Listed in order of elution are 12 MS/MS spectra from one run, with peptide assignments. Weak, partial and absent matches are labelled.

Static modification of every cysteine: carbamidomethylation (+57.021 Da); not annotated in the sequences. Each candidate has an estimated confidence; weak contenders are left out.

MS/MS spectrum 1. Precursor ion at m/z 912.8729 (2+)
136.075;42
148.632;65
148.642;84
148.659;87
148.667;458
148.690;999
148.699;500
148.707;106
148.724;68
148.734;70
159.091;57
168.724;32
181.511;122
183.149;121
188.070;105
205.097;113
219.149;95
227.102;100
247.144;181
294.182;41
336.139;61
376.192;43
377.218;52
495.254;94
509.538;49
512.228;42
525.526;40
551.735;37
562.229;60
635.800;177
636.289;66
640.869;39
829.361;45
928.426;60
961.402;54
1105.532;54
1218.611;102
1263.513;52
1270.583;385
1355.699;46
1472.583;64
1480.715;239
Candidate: GWTGQESLSDSDPEMW
How sure: 60%
Runners-up: none close
Measured neutral mass: 1823.731 Da
Assignments: 159.091 = W immonium | 205.097 = y1 | 336.139 = y2 | 512.228 = b5-H2O | 562.229 = y4 | 928.426 = b9-H2O | 1263.513 = b12 | 1472.583 = b14-NH3

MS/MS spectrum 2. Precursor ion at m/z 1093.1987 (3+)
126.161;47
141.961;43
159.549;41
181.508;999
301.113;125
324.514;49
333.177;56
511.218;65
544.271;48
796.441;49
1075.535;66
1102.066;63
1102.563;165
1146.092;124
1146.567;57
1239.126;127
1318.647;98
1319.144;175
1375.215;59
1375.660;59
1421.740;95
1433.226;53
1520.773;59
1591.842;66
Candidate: GENINICWSPDGQ(deam)TIAVGNKDDVVTFIDAK
How sure: 75%
Runners-up: none close
Measured neutral mass: 3276.574 Da
Assignments: 301.113 = b3 | 333.177 = y3 | 511.218 = b5-NH3 | 1102.563 = y21(2+) | 1146.092 = y22(2+) | 1239.126 = y23(2+) | 1319.144 = y24(2+) | 1375.660 = y25(2+) | 1421.740 = y13 | 1520.773 = y14 | 1591.842 = y15

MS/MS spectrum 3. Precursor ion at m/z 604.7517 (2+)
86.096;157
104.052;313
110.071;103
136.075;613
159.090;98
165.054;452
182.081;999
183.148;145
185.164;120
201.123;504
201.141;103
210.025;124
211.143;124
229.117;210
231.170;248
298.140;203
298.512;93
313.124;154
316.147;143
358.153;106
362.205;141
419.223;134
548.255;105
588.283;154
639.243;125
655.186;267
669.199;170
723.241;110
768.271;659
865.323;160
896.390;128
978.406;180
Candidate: DLSYCLSGMY
How sure: 99%
Runners-up: none close
Elemental formula: C52H77N11O18S2
Matched intensity: 48%
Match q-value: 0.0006
Measured neutral mass: 1207.489 Da
Assignments: 86.096 = L/I immonium | 104.052 = M immonium | 136.075 = Y immonium | 182.081 = y1 | 201.123 = a2 | 229.117 = b2 | 298.140 = b3-H2O | 313.124 = y2 | 316.147 = b3 | 639.243 = b5 | 896.390 = b8

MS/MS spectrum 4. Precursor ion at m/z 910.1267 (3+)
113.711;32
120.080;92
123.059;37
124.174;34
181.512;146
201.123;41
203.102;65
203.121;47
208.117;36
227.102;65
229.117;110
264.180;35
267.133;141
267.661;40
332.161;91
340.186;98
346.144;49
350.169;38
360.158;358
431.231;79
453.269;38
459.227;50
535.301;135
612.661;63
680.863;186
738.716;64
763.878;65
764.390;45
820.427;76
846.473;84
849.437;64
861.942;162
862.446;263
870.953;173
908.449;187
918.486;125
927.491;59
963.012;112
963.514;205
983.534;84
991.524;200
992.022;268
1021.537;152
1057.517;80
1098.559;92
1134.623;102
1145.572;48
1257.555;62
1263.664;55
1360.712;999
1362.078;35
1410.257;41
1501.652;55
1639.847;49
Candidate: LGQHVPTLHPTSEELTIAGMTFTTF
How sure: 90%
Runners-up: none close
Elemental formula: C123H190N30O38S
Matched intensity: 40%
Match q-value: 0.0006
Measured neutral mass: 2727.358 Da
Assignments: 120.080 = F immonium | 267.133 = y2 | 350.169 = y3-H2O | 535.301 = b5 | 763.878 = b14(2+) | 820.427 = b15(2+) | 846.473 = b8 | 861.942 = b16-H2O(2+) | 862.446 = b16-NH3(2+) | 870.953 = b16(2+) | 918.486 = b17-H2O(2+) | 927.491 = b17(2+) | 963.012 = b18(2+) | 963.514 = b18(2+)+i | 983.534 = b9 | 991.524 = b19(2+) | 992.022 = b19(2+)+i | 1098.559 = b21-H2O(2+) | 1639.847 = b15

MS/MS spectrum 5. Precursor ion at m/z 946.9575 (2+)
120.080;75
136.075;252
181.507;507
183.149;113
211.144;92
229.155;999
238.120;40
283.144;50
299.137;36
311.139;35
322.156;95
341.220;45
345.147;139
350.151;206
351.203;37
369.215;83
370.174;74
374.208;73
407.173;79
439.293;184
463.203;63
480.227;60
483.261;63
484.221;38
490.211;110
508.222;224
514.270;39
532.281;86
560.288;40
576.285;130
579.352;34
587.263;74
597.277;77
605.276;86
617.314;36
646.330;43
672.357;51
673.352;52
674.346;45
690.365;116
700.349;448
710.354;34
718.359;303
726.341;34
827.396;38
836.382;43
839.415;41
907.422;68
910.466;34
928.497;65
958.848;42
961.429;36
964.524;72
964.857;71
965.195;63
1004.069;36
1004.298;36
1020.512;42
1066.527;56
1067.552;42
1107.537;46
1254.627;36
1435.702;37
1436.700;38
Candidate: FYSQAIELNPSNAIYY
How sure: 80%
Runners-up: none close
Measured neutral mass: 1891.900 Da
Assignments: 120.080 = F immonium | 136.075 = Y immonium | 283.144 = a2 | 311.139 = b2 | 345.147 = y2 | 370.174 = a3 | 508.222 = b4-H2O | 597.277 = b5 | 710.354 = b6 | 827.396 = y7 | 1066.527 = b9 | 1435.702 = b13 | 1436.700 = b13+i

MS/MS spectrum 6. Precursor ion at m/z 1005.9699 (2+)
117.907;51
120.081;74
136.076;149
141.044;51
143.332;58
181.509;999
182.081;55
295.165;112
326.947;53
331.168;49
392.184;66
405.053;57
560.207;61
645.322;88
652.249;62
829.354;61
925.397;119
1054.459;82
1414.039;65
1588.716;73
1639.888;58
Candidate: LDYFGEEAFLTQSSQLY
How sure: 90%
Runners-up: none close
Elemental formula: C93H131N19O31
Matched intensity: 30%
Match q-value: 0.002
Measured neutral mass: 2009.925 Da
Assignments: 120.081 = F immonium | 136.076 = Y immonium | 182.081 = y1 | 295.165 = y2 | 392.184 = b3 | 925.397 = b8 | 1054.459 = b9-H2O | 1588.716 = b14

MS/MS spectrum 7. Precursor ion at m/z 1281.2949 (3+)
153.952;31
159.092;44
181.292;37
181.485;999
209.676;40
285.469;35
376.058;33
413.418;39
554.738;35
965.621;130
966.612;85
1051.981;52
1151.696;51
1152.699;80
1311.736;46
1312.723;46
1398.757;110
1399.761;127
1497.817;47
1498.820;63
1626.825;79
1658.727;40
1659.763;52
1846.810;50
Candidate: YNITHPM(ox)VNDADASLWQELEVSCWPTLVILGPR selected as M+1
How sure: 55%
Runners-up: none close
Measured neutral mass: 3840.863 Da (M+1 peak)
Assignments: 159.092 = W immonium | 965.621 = y9 | 1151.696 = y10 | 1152.699 = y10+i | 1311.736 = y11 | 1398.757 = y12 | 1399.761 = y12+i | 1497.817 = y13 | 1498.820 = y13+i | 1658.727 = b15

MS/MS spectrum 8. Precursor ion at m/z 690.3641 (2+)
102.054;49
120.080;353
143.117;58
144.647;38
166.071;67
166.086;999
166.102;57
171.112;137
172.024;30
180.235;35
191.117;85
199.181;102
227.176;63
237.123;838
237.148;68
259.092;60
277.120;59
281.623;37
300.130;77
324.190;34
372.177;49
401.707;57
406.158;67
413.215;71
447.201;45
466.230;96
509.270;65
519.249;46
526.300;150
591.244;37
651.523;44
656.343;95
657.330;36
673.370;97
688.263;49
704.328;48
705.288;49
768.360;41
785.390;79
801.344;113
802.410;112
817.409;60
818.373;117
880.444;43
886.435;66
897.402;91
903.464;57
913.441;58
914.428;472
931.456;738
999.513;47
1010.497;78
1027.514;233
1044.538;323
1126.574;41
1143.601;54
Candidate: LLNNAFEELVAF
How sure: 99%
Runners-up: none close
Elemental formula: C65H98N14O19
Matched intensity: 78%
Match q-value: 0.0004
Measured neutral mass: 1378.714 Da
Assignments: 102.054 = E immonium | 120.080 = F immonium | 143.117 = int VA-CO | 166.086 = y1 | 171.112 = int VA | 199.181 = a2 | 227.176 = b2 | 237.123 = y2 | 259.092 = int EE | 277.120 = int FE | 300.130 = int NNA | 324.190 = b3-NH3 | 372.177 = int EEL | 413.215 = int LNNA | 447.201 = int NNAF | 509.270 = b5-NH3 | 519.249 = int FEEL | 526.300 = b5 | 656.343 = b6-NH3 | 673.370 = b6 | 785.390 = b7-NH3 | 802.410 = b7 | 903.464 = a8 | 913.441 = b8-H2O | 914.428 = b8-NH3 | 931.456 = b8 | 1027.514 = b9-NH3 | 1044.538 = b9 | 1126.574 = b10-NH3 | 1143.601 = b10

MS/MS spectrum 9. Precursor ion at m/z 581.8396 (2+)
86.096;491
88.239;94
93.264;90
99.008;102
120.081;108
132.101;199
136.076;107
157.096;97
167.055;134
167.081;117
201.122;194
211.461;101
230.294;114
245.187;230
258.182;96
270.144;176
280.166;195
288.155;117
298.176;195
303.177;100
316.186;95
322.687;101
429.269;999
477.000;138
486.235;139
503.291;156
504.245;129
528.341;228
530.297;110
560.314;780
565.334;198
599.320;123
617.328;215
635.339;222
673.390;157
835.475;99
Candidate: SSLSFLVPSLL
How sure: 99%
Runners-up: none close
Elemental formula: C55H91N11O16
Matched intensity: 53%
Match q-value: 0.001
Measured neutral mass: 1161.665 Da
Assignments: 86.096 = L/I immonium | 120.081 = F immonium | 132.101 = y1 | 201.122 = int SL | 245.187 = y2 | 270.144 = b3-H2O | 280.166 = int PSL-H2O | 288.155 = b3 | 298.176 = int PSL | 429.269 = y4 | 504.245 = b5-H2O | 528.341 = y5 | 617.328 = b6-H2O | 635.339 = b6

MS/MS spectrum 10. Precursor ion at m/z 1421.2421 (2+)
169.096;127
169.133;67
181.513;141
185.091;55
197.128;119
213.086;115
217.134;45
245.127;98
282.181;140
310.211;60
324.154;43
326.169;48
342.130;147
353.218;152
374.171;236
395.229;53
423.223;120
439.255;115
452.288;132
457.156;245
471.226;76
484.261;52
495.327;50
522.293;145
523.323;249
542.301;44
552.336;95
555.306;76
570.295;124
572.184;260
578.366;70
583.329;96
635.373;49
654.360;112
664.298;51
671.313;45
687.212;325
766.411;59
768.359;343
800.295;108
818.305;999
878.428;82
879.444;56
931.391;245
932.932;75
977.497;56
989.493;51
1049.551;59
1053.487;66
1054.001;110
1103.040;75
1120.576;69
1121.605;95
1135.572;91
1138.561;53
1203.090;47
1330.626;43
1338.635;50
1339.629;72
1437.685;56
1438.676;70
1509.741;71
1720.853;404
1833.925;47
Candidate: PFEPVPVIEIPGFGNLSAVTICDELK
How sure: 90%
Runners-up: none close
Elemental formula: C131H205N29O39S
Matched intensity: 19%
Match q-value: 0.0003
Measured neutral mass: 2840.470 Da
Assignments: 217.134 = a2 | 245.127 = b2 | 374.171 = b3 | 471.226 = b4 | 570.295 = b5 | 664.298 = y5 | 766.411 = b7 | 878.428 = y7 | 977.497 = y8 | 1121.605 = b10 | 1135.572 = y10 | 1720.853 = y16 | 1833.925 = y17

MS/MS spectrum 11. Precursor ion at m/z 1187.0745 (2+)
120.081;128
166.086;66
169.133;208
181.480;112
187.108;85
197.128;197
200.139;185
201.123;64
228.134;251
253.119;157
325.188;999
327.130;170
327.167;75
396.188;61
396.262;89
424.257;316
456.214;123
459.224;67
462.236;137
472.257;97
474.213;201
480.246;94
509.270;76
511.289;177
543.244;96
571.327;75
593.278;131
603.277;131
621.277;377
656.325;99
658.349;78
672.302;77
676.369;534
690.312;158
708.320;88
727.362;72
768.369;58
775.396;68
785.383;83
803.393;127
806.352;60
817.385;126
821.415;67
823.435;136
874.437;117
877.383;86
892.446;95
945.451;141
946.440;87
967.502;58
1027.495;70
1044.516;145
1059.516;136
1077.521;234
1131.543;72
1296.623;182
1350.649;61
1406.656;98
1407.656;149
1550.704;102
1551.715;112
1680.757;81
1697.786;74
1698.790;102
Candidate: SGSLEFSIAGQPNDFFPVQVSF
How sure: 99%
Runners-up: none close
Elemental formula: C110H157N25O34
Matched intensity: 73%
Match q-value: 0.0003
Measured neutral mass: 2372.134 Da
Assignments: 120.081 = F immonium | 166.086 = y1 | 169.133 = int PV-CO | 187.108 = int VS | 197.128 = int PV | 200.139 = int VQ-CO | 201.123 = int SL | 228.134 = int VQ | 253.119 = y2 | 325.188 = int PVQ | 327.130 = int PND | 327.167 = b4-H2O | 424.257 = int PVQV | 456.214 = b5-H2O | 462.236 = y4-H2O | 472.257 = int FPVQ | 474.213 = b5 | 480.246 = y4 | 511.289 = int PVQVS | 603.277 = b6-H2O | 658.349 = y6-H2O | 676.369 = y6 | 690.312 = b7-H2O | 708.320 = b7 | 803.393 = b8-H2O | 821.415 = b8 | 823.435 = y7 | 874.437 = b9-H2O | 892.446 = b9 | 1059.516 = b11-H2O | 1077.521 = b11 | 1296.623 = y11 | 1406.656 = y12-H2O | 1407.656 = y12-NH3 | 1550.704 = b15 | 1551.715 = b15+i | 1680.757 = b16-NH3 | 1697.786 = b16 | 1698.790 = b16+i

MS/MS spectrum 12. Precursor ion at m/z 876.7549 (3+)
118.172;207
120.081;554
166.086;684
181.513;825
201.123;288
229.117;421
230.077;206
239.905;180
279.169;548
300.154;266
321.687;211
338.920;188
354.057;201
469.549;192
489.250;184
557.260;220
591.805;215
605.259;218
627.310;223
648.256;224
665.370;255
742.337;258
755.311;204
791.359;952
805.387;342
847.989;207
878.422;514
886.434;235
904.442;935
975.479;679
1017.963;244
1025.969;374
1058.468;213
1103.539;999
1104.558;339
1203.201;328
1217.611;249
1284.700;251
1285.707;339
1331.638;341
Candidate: KSEMESVLAQLDNYGQQELADLF
How sure: 90%
Runners-up: none close
Elemental formula: C114H178N28O41S
Matched intensity: 53%
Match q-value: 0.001
Measured neutral mass: 2627.243 Da
Assignments: 120.081 = F immonium | 166.086 = y1 | 201.123 = int LD-CO | 229.117 = int LD | 230.077 = int DN | 279.169 = y2 | 300.154 = int LAD | 605.259 = b5 | 791.359 = b7 | 886.434 = b8-H2O | 904.442 = b8 | 975.479 = b9 | 1025.969 = b18(2+) | 1103.539 = b10 | 1331.638 = b12

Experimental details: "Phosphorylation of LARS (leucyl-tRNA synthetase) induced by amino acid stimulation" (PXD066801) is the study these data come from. The sample analysed here came from Homo sapiens. Recorded for this sample: strain: HEK293T; material: cells; genotype: overexpression of FLAG-tagged LARS; extract: anti-FLAG affinity purification, in-gel digest of LARS band. enzyme=trypsin. Instrument used: Orbitrap Eclipse.